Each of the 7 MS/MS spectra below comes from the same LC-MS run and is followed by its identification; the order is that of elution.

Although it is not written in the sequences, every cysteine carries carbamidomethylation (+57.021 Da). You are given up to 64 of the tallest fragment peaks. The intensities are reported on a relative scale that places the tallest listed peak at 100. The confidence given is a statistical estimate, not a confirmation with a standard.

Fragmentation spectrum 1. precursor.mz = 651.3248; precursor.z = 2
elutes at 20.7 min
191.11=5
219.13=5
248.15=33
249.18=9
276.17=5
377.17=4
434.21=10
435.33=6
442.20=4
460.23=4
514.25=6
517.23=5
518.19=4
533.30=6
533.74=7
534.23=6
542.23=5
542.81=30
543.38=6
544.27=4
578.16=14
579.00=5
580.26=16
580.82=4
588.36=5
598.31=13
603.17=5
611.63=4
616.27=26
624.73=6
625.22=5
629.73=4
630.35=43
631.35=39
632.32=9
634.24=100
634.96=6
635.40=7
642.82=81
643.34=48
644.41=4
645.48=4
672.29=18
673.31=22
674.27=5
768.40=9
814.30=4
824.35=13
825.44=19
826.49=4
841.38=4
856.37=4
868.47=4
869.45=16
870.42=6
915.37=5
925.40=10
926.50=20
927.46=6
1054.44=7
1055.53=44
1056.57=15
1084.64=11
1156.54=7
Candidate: FAGTTGHPVGETK
Probability correct: 99%
Fragment matches:
ion	m/z
a2	191.11
b2	219.13
y2 or a3	248.15
b3	276.17
y4	434.21
b5-H2O	460.23
b6-H2O	517.23
y5	533.30
y11++	542.23
y12++ or b12++	578.16
y6	630.35
b7	672.29
y8	824.35
b9	868.47
b10 or y9	925.40
b11	1054.44

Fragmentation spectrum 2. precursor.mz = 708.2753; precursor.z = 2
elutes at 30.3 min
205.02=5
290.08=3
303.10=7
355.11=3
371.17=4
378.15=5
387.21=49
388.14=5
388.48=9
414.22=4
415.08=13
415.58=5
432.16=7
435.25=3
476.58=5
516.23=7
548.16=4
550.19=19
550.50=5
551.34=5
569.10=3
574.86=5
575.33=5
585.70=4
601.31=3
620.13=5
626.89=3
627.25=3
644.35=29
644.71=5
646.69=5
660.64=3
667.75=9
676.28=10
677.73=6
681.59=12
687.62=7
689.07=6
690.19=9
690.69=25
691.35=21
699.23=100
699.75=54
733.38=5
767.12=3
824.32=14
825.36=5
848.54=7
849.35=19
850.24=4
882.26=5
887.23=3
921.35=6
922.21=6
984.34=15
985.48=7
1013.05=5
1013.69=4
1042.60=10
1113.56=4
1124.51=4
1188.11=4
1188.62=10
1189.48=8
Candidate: QVGM[Oxidation]CGGCYPDR
Probability correct: 99%
Fragment matches:
ion	m/z
y2	290.08
y3	387.21
y3 isotope	388.14
b4-H2O	414.22
b4-NH3	415.08
b4	432.16
y4	550.19
b5-NH3	575.33
y11++	644.35
precursor-H2O++	699.23
y7	824.32
y7 isotope	825.36
b8-NH3	849.35
b8-NH3 isotope	850.24
y8	984.34
y8 isotope	985.48

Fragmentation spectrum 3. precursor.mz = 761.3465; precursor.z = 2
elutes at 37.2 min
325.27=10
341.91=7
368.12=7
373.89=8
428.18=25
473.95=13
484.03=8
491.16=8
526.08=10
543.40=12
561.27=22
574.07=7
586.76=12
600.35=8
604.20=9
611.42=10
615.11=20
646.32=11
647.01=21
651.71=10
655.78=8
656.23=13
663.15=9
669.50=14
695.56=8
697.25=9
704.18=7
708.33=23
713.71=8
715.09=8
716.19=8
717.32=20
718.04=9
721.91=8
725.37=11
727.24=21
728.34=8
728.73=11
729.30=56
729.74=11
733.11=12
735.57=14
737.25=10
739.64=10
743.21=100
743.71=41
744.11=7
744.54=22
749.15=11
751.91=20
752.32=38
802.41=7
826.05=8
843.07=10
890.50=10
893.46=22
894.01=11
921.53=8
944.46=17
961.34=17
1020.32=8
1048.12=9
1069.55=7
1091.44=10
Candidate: QTLASQGSGMSPSDR
Probability correct: 90%
Fragment matches:
ion	m/z
y4	473.95
b5-NH3	484.03
y5	561.27
y13++	647.01
y14++	697.25
y7	749.15
precursor-H2O++	752.32
a9	802.41
y9	893.46
b10	961.34
a11	1020.32

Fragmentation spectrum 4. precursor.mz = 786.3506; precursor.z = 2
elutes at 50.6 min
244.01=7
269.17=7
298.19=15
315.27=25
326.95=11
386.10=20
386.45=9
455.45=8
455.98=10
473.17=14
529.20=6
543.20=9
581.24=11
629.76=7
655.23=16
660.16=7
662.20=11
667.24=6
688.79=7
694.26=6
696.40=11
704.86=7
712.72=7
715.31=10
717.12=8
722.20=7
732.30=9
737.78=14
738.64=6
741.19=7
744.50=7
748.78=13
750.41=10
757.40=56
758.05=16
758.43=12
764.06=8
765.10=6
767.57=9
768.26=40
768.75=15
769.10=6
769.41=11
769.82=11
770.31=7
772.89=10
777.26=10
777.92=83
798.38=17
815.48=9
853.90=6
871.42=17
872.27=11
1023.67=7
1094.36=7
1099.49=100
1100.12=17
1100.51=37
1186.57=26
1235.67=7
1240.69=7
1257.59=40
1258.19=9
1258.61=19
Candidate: WQASPMNPQNGGER
Probability correct: 90%
Fragment matches:
ion	m/z
b2-NH3	298.19
b2	315.27
b3	386.10
b4	473.17
y7	757.40
precursor-H2O++	777.26
b7-NH3	798.38
b7	815.48
y8	871.42
y8 isotope	872.27
y10	1099.49
y11	1186.57
y12	1257.59

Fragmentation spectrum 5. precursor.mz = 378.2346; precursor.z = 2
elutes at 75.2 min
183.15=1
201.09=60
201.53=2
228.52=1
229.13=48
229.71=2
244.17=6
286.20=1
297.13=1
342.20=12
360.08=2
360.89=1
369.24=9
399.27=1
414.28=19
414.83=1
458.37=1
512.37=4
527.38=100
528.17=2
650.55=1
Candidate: DILGLPK
Probability correct: 99%
Fragment matches:
ion	m/z
a2	201.09
b2	229.13
y2	244.17
b3	342.20
precursor-H2O++	369.24
b4	399.27
y4	414.28
b5	512.37
y5	527.38

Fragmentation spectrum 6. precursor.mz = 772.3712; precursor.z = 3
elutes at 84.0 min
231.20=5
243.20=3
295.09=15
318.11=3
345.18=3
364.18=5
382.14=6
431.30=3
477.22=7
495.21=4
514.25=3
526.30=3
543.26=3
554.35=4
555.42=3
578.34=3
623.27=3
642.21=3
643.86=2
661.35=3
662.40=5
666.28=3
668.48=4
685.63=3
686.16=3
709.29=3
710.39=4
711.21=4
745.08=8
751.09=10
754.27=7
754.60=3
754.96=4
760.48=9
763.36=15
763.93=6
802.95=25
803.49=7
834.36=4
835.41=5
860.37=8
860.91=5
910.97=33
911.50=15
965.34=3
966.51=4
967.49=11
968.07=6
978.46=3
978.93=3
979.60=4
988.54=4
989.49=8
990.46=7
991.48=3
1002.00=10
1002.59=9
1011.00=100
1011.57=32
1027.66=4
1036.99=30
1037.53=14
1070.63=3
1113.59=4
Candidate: FM[Oxidation]SLTDPSVLGEGETAKLEM[Oxidation]K
Probability correct: 90%
Fragment matches:
ion	m/z
b2	295.09
b3-H2O	364.18
b3	382.14
b4-H2O	477.22
b4	495.21
b5-H2O	578.34
y12++	661.35
y14++	754.60
y15++	802.95
y16++	860.37
y17++	910.97
y18++	967.49
y19-H2O++	1002.00
y19++	1011.00

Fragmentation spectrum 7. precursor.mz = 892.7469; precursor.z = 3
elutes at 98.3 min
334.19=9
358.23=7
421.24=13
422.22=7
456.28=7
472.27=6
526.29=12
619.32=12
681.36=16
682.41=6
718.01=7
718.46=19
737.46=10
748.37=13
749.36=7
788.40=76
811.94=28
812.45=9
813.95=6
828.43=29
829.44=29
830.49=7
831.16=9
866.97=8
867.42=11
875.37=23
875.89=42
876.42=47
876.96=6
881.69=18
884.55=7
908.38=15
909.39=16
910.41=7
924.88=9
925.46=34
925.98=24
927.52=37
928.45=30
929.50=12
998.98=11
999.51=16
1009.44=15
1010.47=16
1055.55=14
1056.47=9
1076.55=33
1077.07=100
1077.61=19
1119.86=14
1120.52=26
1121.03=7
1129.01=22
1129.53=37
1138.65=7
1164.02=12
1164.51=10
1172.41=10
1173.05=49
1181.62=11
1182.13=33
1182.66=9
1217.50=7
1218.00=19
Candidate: GYISPYFVQNQELQTCEFNNPK
Probability correct: 99%
Fragment matches:
ion	m/z
b3	334.19
y3	358.23
b4	421.24
y4	472.27
y5	619.32
b6	681.36
b6 isotope	682.41
y6	748.37
y6 isotope	749.36
b7	828.43
y14++	875.37
y7	908.38
b8-H2O	909.39
b8-H2O isotope	910.41
y15++	924.88
b8	927.52
y8	1009.44
b9	1055.55
b9 isotope	1056.47
y18++	1129.01
y19++	1172.41

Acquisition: Derived from Prymnesium parvum. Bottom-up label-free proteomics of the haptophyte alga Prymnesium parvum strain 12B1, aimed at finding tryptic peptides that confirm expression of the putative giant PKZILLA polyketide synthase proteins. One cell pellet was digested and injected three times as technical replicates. Conditions of this sample: strain: 12B1; material: lyophilized cell pellet; extract: tryptic peptides (urea/SDS lysate). For digestion, trypsin was used. Spectra were recorded on Orbitrap Fusion using CID fragmentation. Fragment tolerance: 0.5 m/z.